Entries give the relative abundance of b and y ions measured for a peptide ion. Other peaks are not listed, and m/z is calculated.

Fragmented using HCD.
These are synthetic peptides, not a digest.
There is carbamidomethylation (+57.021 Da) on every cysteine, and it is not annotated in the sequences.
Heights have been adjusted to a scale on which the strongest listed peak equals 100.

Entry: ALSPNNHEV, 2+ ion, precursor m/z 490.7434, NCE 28
118.086 2 y1
185.128 66 b2
247.129 2 y2
272.160 21 b3
355.167 57 y6²⁺
384.188 9 y3
398.683 58 y7²⁺
432.204 1 b8²⁺
455.225 2 y8²⁺
498.231 9 y4
612.274 14 y5
709.326 81 y6
796.358 100 y7
909.442 2 y8

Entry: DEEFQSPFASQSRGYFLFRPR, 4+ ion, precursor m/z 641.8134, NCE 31
175.119 7 y1
245.077 51 b2
374.119 32 b3
505.272 4 y12³⁺
521.188 5 b4
577.974 5 y14³⁺
610.325 73 y15³⁺
639.336 100 y16³⁺
682.022 36 y17³⁺
731.045 36 y18³⁺
757.405 5 y12²⁺
774.059 21 y19³⁺
792.923 7 y13²⁺
866.458 7 y14²⁺
914.984 19 y15²⁺
958.500 16 y16²⁺
1022.529 5 y17²⁺

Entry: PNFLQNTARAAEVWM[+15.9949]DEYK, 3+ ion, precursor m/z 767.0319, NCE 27
147.113 9 y1
212.103 51 b2
310.176 17 y2
359.171 30 b3
439.219 6 y3
444.184 2 y6²⁺
472.255 9 b4
521.775 3 b9²⁺
554.246 2 y4
557.294 6 b10²⁺
592.812 12 b11²⁺
600.314 5 b5
657.333 25 b12²⁺
701.281 8 y5
706.868 14 b13²⁺
714.357 3 b6
742.846 4 y12²⁺
793.369 9 y13²⁺
799.907 7 b14²⁺
850.391 32 y14²⁺
873.425 3 b15²⁺
887.360 15 y6
914.420 69 y15²⁺
930.939 7 b16²⁺
970.962 64 y16²⁺
986.429 10 y7
995.460 11 b17²⁺
1044.496 100 y17²⁺
1101.518 64 y18²⁺
1115.471 8 y8
1412.728 2 b13

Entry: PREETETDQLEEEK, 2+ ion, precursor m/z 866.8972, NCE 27
147.113 29 y1
254.161 34 b2
276.155 100 y2
405.198 47 y3
534.241 37 y4
647.325 29 y5
664.802 39 b11²⁺
729.323 70 b12²⁺
742.337 31 b6
775.383 64 y6
793.844 71 b13²⁺
958.411 83 b8
1086.470 31 b9
1199.554 32 b10
1328.596 73 b11
1457.639 91 b12
1586.682 29 b13

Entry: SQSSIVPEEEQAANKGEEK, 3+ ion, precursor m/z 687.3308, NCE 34
147.113 3 y1
216.098 35 b2
276.155 6 y2
303.130 7 b3
462.219 8 y4
487.749 1 y9²⁺
552.270 1 y10²⁺
590.314 4 y5
616.791 5 y11²⁺
681.313 5 y12²⁺
704.357 7 y6
729.839 100 y13²⁺
775.394 11 y7
779.373 24 y14²⁺
828.397 2 b16²⁺
828.410 2 b8
835.915 2 y15²⁺
846.432 12 y8
879.431 3 y16²⁺
922.947 5 y17²⁺
957.440 6 b18²⁺
957.452 6 b9
974.490 7 y9
1086.495 2 b10
1103.533 7 y10
1214.554 2 b11
1232.575 9 y11
1361.618 4 y12
1458.671 41 y13
1557.739 2 y14

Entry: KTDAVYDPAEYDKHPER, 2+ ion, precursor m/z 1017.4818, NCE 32
175.119 6 y1
230.150 3 b2
345.177 8 b3
401.214 21 y3
416.214 5 b4
515.282 17 b5
538.273 9 y4
621.299 8 y10²⁺
666.368 29 y5
678.346 11 b6
678.813 2 y11²⁺
760.344 3 y12²⁺
781.395 2 y6
793.373 47 b7
845.397 6 y14²⁺
902.910 2 y15²⁺
944.458 8 y7
953.434 7 y16²⁺
1073.501 2 y8
1090.505 3 b10
1144.538 4 y9
1241.591 100 y10
1356.618 20 y11
1368.595 5 b12
1496.690 3 b13
1519.681 26 y12
1618.750 5 y13
1689.787 5 y14
1804.814 2 y15

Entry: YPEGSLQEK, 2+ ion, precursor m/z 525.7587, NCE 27
147.113 2 y1
259.153 1 y4²⁺
261.123 7 b2
276.155 2 y2
302.669 1 y5²⁺
390.166 4 b3
395.701 1 y7²⁺
404.214 1 y3
444.227 100 y8²⁺
447.187 1 b4
534.219 1 b5
604.330 1 y5
647.304 1 b6
661.352 11 y6
775.362 1 b7
790.394 16 y7
887.447 9 y8
904.405 1 b8